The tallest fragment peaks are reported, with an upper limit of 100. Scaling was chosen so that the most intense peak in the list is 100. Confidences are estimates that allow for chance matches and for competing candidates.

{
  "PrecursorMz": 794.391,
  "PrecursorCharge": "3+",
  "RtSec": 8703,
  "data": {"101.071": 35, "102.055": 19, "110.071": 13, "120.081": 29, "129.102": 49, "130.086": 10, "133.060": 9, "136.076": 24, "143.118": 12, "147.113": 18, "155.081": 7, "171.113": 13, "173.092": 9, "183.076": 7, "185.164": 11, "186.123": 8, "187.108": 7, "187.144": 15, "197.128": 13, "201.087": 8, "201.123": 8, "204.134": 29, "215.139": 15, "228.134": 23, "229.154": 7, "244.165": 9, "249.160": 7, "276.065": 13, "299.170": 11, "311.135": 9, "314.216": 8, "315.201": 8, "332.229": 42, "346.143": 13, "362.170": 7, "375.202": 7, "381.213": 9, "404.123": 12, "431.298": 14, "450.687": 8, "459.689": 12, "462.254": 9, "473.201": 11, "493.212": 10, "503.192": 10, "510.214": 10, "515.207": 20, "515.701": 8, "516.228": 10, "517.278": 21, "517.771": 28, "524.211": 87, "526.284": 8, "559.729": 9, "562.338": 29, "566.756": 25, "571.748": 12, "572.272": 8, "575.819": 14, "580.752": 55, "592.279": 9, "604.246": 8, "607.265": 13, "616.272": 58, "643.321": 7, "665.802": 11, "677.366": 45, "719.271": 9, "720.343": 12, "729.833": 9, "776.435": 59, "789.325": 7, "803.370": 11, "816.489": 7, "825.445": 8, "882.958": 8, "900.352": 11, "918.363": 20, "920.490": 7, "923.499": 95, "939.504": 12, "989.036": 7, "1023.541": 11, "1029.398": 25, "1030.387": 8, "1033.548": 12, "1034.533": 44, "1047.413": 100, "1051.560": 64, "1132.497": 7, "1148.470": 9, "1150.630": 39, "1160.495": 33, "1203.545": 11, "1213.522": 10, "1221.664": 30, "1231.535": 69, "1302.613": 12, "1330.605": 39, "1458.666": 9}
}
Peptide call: EAQSRC[+57.0215]GEEIAVQFVDMVKGK
Posterior probability: 99%
Modified residues: carbamidomethylation on C6
Molecular formula: C100H165N29O34S2
Calculated monoisotopic mass: 2380.1515 Da
Explained intensity: 81%
Bond coverage: 16 of 20
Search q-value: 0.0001
Precursor neutral mass: 2380.151 Da
Annotated peaks:
Q immonium: 101.071
a1: 102.055
F immonium: 120.081
y1-18: 129.102
y1-17: 130.086
int. AV-28: 143.118
y1: 147.113
int. AV: 171.113
a2: 173.092
b2-18: 183.076
y2-18: 186.123
y2-17: 187.108
b2: 201.087
y2: 204.134
int. VQ: 228.134
int. AVQ: 299.170
b3-18: 311.135
y3-18: 314.216
y3-17: 315.201
y3: 332.229
int. VDM: 346.143
int. FVD: 362.170
int. VQF: 375.202
y4: 431.298
b8-18^2: 450.687
b8^2: 459.689
y8^2: 462.254
int. FVDM: 493.212
b9-18^2: 515.207
b9-17^2: 515.701
y9-18^2: 517.278
y9-17^2: 517.771
b9^2: 524.211
y9^2: 526.284
y5: 562.338
b10-18^2: 571.748
b5: 572.272
y10^2: 575.819
b10^2: 580.752
b11-18^2: 607.265
b11^2: 616.272
b12^2: 665.802
y6: 677.366
b13^2: 729.833
y7: 776.435
b7: 789.325
b14^2: 803.370
b8: 918.363
y8: 923.499
b9-18: 1029.398
b9-17: 1030.387
y9-18: 1033.548
y9-17: 1034.533
b9: 1047.413
y9: 1051.560
a10: 1132.497
y10: 1150.630
b10: 1160.495
a11: 1203.545
b11-18: 1213.522
y11: 1221.664
b11: 1231.535
a12: 1302.613
b12: 1330.605
b13: 1458.666

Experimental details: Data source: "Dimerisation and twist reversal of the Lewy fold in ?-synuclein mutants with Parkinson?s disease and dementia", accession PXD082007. Taxon: Homo sapiens. Digestion of the proteins employed trypsin. Fragmented using HCD.